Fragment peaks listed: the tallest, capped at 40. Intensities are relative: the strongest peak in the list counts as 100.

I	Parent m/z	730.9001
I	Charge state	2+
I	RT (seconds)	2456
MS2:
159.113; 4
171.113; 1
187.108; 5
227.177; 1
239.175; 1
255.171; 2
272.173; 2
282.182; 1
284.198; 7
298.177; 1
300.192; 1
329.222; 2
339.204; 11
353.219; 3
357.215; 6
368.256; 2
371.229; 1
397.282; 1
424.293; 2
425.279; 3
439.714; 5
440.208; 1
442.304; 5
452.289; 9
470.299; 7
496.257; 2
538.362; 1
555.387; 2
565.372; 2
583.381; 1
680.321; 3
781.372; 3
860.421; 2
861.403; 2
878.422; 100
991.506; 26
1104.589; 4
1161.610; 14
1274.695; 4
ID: SVLGLLPTGGYMPR (99%)
Share of listed intensity explained: 93%
Cleavages seen: 8 of 13
Neutral mass: 1459.786 Da
Order taken from the database: S1-V2, G9-M12, P13-R14
Peak assignments: [(159.113, "a2"), (171.113, "int LG"), (187.108, "b2"), (227.177, "int LL"), (272.173, "y2"), (282.182, "b3-H2O"), (284.198, "int LGL"), (300.192, "b3"), (329.222, "a4"), (339.204, "b4-H2O"), (357.215, "b4"), (397.282, "int LGLL"), (425.279, "int LLPT"), (439.714, "y8 2+"), (442.304, "a5"), (452.289, "b5-H2O"), (470.299, "b5"), (496.257, "y9 2+"), (555.387, "a6"), (565.372, "b6-H2O"), (583.381, "b6"), (680.321, "y6"), (781.372, "y7"), (878.422, "y8"), (991.506, "y9"), (1104.589, "y10"), (1161.610, "y11"), (1274.695, "y12")]

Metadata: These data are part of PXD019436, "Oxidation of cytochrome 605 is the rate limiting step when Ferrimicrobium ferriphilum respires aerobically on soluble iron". Sample species: Ferrimicrobium acidiphilum DSM 19497. Sample details: strain: DSM 19497; material: cells. Digestion of the proteins employed trypsin. Acquisition details: instrument Orbitrap Fusion, fragmentation HCD.